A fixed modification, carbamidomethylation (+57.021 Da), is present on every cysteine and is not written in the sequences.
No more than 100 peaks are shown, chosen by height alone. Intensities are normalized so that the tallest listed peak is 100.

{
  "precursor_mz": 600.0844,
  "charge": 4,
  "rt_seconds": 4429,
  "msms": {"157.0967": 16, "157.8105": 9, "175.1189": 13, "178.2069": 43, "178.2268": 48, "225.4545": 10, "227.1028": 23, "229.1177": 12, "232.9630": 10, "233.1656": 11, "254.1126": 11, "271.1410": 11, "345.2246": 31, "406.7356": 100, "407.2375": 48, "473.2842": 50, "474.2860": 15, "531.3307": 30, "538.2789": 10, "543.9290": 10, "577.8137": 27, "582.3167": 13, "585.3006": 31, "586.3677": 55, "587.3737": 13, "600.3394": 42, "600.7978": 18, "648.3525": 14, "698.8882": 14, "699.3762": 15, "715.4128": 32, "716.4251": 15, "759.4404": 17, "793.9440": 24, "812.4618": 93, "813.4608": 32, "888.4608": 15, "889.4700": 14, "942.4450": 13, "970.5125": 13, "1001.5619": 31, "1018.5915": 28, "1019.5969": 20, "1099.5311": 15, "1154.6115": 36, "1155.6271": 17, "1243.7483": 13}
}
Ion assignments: internal-GV (157.0967) | y1 (175.1189) | internal-PE (227.1028) | internal-LD (229.1177) | y3 (345.2246) | y7++ (406.7356) | y7++ M+1 (407.2375) | y4 (473.2842) | y4 M+1 (474.2860) | b5 (531.3307) | y11++ (577.8137) | y15+++ (585.3006) | y5 (586.3677) | y5 M+1 (587.3737) | y12++ (698.8882) | y6 (715.4128) | b7 (759.4404) | y7 (812.4618) | y7 M+1 (813.4608) | b9 (1001.5619) | y11 (1154.6115)
Match: KFGVVLDEIK[GG]PSSAPELQAVR
Est. probability: 99%
PTMs: a diglycine remnant of ubiquitin on K10
Chemical formula: C107H177N29O33
Error: +0.9 ppm
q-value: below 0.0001
Source protein: Coatomer subunit epsilon (COPE, O14579)
Location: 65-85
Protein's organism: Homo sapiens
Observed mass: 2396.308 Da
Residues the ladder does not order: K1-V5, E8-I9, P11-A14, A19-V20

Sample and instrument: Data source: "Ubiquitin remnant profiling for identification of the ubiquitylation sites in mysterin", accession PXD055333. Derived from Homo sapiens. Experimental condition: strain: HEK293T; material: cells; genotype: mysterin RZ finger mutant (H4509A) overexpression; extract: K-ε-GG ubiquitin remnant peptide enrichment. The enzyme used for digestion was trypsin. Instrument: Orbitrap Fusion Lumos, HCD.